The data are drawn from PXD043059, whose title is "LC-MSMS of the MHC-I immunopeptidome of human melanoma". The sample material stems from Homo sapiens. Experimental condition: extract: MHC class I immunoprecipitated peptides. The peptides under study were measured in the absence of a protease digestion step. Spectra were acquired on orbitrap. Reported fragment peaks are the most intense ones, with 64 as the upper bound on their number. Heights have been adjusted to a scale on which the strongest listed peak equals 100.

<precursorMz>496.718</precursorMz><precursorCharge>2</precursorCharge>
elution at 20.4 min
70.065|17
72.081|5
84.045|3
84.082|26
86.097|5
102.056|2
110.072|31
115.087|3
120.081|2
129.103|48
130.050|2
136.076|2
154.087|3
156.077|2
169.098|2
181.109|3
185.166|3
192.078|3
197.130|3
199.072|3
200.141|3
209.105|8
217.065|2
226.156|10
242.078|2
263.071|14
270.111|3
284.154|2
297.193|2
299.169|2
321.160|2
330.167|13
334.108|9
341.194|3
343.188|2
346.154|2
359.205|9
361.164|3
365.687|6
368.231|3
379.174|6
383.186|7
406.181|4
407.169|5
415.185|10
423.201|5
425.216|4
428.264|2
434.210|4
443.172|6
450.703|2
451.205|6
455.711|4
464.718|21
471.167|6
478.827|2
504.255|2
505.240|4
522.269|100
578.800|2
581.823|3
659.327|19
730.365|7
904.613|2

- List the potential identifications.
  1) M[Oxidation]DAHPSRY [99%]

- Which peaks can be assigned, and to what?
  425.216,y3+ +SRY
522.269,y4+ +P
659.327,y5+ +H
330.167,y5++
730.365,y6+ +A
365.687,y6++
423.201,y7++ +D
263.071,b2+ +M[Oxidation]D
334.108,b3+ +A
471.167,b4+ +H
406.181,b7++ +PSR
321.160,y2-NH3+
504.255,y4-H2O+
505.240,y4-NH3+
199.072,b2-CH4SO+
270.111,b3-CH4SO+
407.169,b4-CH4SO+
443.172,a4+
464.718,prec-CH4SO++
181.109,internal AH-CO
209.105,internal AH
341.194,internal PSR
70.065,Imm-P
110.072,Imm-H
136.076,Imm-Y

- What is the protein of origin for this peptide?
  Protein argonaute-3 (AGO3, Q9H9G7), residues 619 to 626 (not unique: other genes encoding it, 1).

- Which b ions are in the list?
  b2, b3, b4 and b7.

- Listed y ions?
  y3, y4, y5, y6 and y7.

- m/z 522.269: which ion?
  It is y4+ at m/z 522.269: the last 4 residues (PSRY), charge 1+.